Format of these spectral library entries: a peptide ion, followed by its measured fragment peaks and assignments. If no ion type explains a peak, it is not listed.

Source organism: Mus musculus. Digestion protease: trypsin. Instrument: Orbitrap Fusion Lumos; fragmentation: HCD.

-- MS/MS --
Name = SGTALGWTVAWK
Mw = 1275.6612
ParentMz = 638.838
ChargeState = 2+
m/z  Height  Annotation
130.086  6.41  y1-NH3
159.091  10.73  Imm-W
228.098  41.02  b3-H2O
246.108  26.76  b3
299.135  47.24  b4-H2O
317.145  19.14  b4
333.192  30.93  y2
345.155  6.47  internal GWT
402.235  8.19  a5
404.229  32.01  y3
412.220  12.38  b5-H2O
430.232  6.79  b5
469.242  7.18  b6-H2O
503.298  14.92  y4
604.346  22.34  y5
790.425  19.75  y6
847.446  100.00  y7
960.530  44.36  y8
1031.559  24.63  y9
Assignment confidence: 0.99